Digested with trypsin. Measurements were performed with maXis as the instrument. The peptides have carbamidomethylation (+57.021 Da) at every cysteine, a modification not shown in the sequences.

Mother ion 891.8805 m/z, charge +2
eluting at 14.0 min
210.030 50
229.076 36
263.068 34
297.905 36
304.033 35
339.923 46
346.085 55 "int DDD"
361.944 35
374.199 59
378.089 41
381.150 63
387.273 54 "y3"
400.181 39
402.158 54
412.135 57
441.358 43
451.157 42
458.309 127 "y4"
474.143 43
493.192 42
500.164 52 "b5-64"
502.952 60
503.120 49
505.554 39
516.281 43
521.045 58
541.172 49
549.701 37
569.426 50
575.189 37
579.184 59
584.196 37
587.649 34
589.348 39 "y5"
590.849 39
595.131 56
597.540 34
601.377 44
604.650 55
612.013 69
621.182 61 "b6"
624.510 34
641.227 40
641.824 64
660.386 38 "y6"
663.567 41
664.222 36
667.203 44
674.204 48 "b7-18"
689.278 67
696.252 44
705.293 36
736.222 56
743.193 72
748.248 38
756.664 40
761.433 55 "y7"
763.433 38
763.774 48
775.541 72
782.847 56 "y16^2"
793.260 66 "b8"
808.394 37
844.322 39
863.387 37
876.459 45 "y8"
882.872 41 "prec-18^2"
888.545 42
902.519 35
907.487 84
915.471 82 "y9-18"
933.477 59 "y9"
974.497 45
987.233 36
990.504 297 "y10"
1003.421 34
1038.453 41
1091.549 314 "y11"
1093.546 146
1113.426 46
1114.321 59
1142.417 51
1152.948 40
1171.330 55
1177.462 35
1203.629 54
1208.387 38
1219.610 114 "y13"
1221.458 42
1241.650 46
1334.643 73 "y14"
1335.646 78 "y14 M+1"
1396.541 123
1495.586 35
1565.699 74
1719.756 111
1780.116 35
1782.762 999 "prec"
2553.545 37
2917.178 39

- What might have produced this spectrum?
  AM(+15.99)DDDGATGGDTAMAVLR
Probability correct: 99%